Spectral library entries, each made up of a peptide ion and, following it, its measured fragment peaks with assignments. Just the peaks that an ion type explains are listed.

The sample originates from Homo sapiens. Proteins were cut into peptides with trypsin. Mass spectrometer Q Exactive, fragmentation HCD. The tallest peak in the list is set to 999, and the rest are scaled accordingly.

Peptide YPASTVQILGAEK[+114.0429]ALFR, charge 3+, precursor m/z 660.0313
#1 101.072:268 Imm-Q
#2 102.056:92 Imm-E
#3 120.081:391 Imm-F
#4 129.066:141 internal GA
#5 136.076:793 Imm-Y
#6 141.103:145 internal PA-CO
#7 169.097:149 internal PA
#8 171.113:81 internal LG
#9 173.129:65 internal TV-CO
#10 175.119:371 y1
#11 201.124:81 internal TV
#12 228.135:165 internal VQ
#13 233.129:259 a2
#14 242.150:97 internal QI
#15 256.130:124 internal PAS
#16 261.124:211 b2
#17 322.188:285 y2
#18 329.182:100 internal TVQ
#19 332.162:65 b3
#20 430.244:108 y6-H2O++
#21 435.272:213 y3
#22 456.247:110 internal PASTV
#23 474.767:92 y7++
#24 502.231:69 b5-H2O
#25 503.280:71 y8++
#26 506.310:423 y4
#27 520.241:81 b5
#28 584.306:232 internal PASTVQ
#29 619.310:134 b6
#30 729.360:67 b7-H2O
#31 747.370:320 b7
#32 748.449:272 y5
#33 860.453:149 b8
#34 877.492:253 y6
#35 948.529:182 y7
#36 1005.550:999 y8
#37 1118.635:400 y9
#38 1231.721:71 y10
#39 1232.724:80 y10 isotope
#40 1359.775:63 y11
Probability correct: 99%

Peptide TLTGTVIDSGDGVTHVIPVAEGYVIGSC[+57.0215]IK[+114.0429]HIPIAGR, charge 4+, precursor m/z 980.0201
#1 110.072:109 Imm-H
#2 136.076:111 Imm-Y
#3 159.077:48 internal TG
#4 173.129:36 internal TV-CO
#5 175.120:57 y1
#6 187.145:999 a2
#7 197.129:53 b2-H2O
#8 201.124:45 internal TV
#9 213.160:32 internal VI
#10 215.139:425 b2
#11 232.141:57 y2
#12 242.114:132 internal TGT-H2O
#13 258.109:29 internal AEG
#14 260.125:87 internal TGT
#15 268.165:29 internal PVA
#16 298.177:32 b3-H2O
#17 303.178:63 y3
#18 316.187:77 b3
#19 338.184:34 internal VTH
#20 355.199:58 b4-H2O
#21 359.193:41 internal TGTV
#22 373.210:39 b4
#23 397.210:32 internal PVAE
#24 456.247:85 b5-H2O
#25 513.316:627 y5
#26 555.316:104 b6-H2O
#27 617.296:29 internal PVAEGY
#28 626.400:94 y6
#29 711.887:72 y12++
#30 763.459:104 y7
#31 768.437:45 y13++
#32 928.009:35 y16++
#33 1005.601:45 y8
#34 1028.049:30 y18++
#35 1039.559:59 y29+++
#36 1077.896:82 y30+++
#37 1115.589:118 y31+++
#38 1126.108:227 y20++
#39 1148.618:32 y32+++
#40 1182.648:94 y21++
#41 1201.297:32 y34+++
#42 1232.189:34 y22++
#43 1234.985:48 y35+++
#44 1422.765:82 y12
#45 1535.850:44 y13
Probability correct: 99%

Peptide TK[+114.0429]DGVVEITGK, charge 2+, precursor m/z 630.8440
#1 102.056:65 Imm-E
#2 129.103:584 y1-H2O
#3 130.087:175 y1-NH3
#4 147.113:334 y1
#5 186.124:164 y2-H2O
#6 204.135:619 y2
#7 215.139:83 internal IT
#8 229.119:103 internal VE
#9 272.125:176 internal DGV
#10 287.172:161 y3-H2O
#11 305.183:952 y3
#12 326.185:73 b2-H2O
#13 344.194:362 b2
#14 358.173:66 internal K[+114.0429]D
#15 371.195:70 internal DGVV
#16 385.209:68 internal GVVE
#17 418.267:368 y4
#18 441.213:217 b3-H2O
#19 459.222:231 b3
#20 529.302:78 y5-H2O
#21 547.310:267 y5
#22 580.321:132 y10++
#23 615.311:107 b5
#24 621.842:108 parent-H2O++
#25 646.384:347 y6
#26 714.377:108 b6
#27 745.447:66 y7
#28 802.469:437 y8
#29 843.424:97 b7
#30 899.486:65 y9-H2O
#31 917.497:999 y9
Probability correct: 99%

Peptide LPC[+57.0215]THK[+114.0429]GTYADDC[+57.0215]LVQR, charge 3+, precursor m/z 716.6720
#1 101.072:137 Imm-Q
#2 110.072:231 Imm-H
#3 133.043:156 Imm-C(cam)
#4 136.076:429 Imm-Y
#5 175.119:630 y1
#6 183.150:457 a2
#7 211.144:210 b2
#8 239.115:106 internal TH
#9 258.091:235 internal PC[+57.0215]
#10 286.152:119 y2-NH3
#11 303.178:561 y2
#12 402.247:552 y3
#13 496.200:143 internal PC[+57.0215]TH
#14 505.250:145 b8++
#15 515.331:433 y4
#16 675.363:871 y5
#17 678.980:168 y16+++
#18 738.333:135 internal PC[+57.0215]THK[+114.0429]
#19 790.391:610 y6
#20 838.896:122 y13++
#21 839.393:193 y13++ isotope
#22 905.418:999 y7
#23 960.931:128 y15-NH3++
#24 969.432:121 y15++
#25 976.456:764 y8
#26 1017.962:291 y16++
#27 1139.518:290 y9
#28 1240.566:135 y10
#29 1297.589:254 y11
Probability correct: 99%

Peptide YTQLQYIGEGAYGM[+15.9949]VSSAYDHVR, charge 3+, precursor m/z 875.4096
#1 101.072:625 Imm-Q
#2 129.067:83 internal GA
#3 136.076:999 Imm-Y
#4 175.119:313 y1
#5 187.072:84 internal GE
#6 205.065:97 internal GM[+15.9949]
#7 214.155:120 internal QL-CO
#8 230.114:201 internal TQ
#9 237.124:223 a2
#10 242.150:271 internal QL
#11 244.093:153 internal GEG
#12 247.108:285 b2-H2O
#13 264.135:122 internal QY-CO
#14 265.119:135 b2
#15 274.188:119 y2
#16 292.130:147 internal QY
#17 315.131:99 internal GEGA
#18 343.199:82 internal TQL
#19 368.128:79 internal YGM[+15.9949]
#20 370.209:120 internal QLQ
#21 375.168:406 b3-H2O
#22 393.178:355 b3
#23 405.215:193 internal LQY
#24 411.248:491 y3
#25 488.251:70 b4-H2O
#26 506.263:167 b4
#27 526.275:154 y4
#28 619.290:70 y11++
#29 634.325:74 b5
#30 689.339:182 y5
#31 700.819:80 y12++
#32 760.378:169 y6
#33 797.386:74 b6
#34 825.882:76 y16-CH4SO++
#35 826.384:84 y16-CH4SO++ isotope
#36 847.410:301 y7
#37 857.882:156 y16++
#38 934.441:634 y8
#39 1033.510:250 y9
#40 1116.541:69 y10-CH4SO
#41 1173.568:177 y11-CH4SO
#42 1237.566:153 y11
#43 1336.633:72 y12-CH4SO
#44 1400.630:70 y12
Probability correct: 99%